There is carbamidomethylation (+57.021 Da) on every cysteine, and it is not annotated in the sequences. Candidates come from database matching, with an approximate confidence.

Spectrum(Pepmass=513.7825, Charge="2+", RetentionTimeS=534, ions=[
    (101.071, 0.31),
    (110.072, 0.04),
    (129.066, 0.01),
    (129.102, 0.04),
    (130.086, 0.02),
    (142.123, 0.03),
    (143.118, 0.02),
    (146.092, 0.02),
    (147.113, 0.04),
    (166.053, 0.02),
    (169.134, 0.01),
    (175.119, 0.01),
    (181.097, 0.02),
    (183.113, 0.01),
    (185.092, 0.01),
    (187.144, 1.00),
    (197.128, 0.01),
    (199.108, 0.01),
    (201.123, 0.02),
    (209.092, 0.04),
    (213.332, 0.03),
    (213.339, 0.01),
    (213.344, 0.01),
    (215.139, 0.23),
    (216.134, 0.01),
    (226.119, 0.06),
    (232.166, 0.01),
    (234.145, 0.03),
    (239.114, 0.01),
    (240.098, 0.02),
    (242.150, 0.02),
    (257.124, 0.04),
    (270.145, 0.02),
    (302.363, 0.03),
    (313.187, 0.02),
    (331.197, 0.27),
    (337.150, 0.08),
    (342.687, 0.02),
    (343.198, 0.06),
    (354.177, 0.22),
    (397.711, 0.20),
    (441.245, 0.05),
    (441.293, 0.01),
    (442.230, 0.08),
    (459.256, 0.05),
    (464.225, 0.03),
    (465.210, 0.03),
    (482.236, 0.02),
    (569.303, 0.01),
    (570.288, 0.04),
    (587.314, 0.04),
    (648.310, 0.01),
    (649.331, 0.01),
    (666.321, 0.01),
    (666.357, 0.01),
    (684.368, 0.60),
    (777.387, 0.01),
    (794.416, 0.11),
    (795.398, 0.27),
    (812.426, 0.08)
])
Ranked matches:
1. TIQPQQPSK (0.99)
PTMs: none | Cleavages seen: 7 of 8 | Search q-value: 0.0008 | Precursor neutral mass: 1025.550 Da | Order not fixed by the main ion series: T1-I2
Peak annotations: 101.071: imm Q, 129.102: y1-H2O, 130.086: y1-NH3, 147.113: y1, 185.092: internal PS, 187.144: a2, 197.128: b2-H2O, 215.139: b2, 216.134: y2-H2O, 226.119: internal QP, 234.145: y2, 242.150: internal IQ, 257.124: internal QQ, 313.187: y3-H2O, 331.197: y3, 342.687: y6²⁺, 343.198: b3, 354.177: internal QPQ, 397.711: y7-H2O²⁺, 441.245: y4-H2O, 442.230: y4-NH3, 459.256: y4, 482.236: internal QPQQ, 569.303: y5-H2O, 570.288: y5-NH3, 587.314: y5, 666.357: y6-H2O, 684.368: y6, 794.416: y7-H2O, 795.398: y7-NH3, 812.426: y7

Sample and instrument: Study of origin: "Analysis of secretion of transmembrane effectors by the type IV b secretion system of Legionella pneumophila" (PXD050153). The sample comes from Legionella pneumophila. Enzyme used for proteolysis: trypsin. Acquired on Q Exactive with HCD.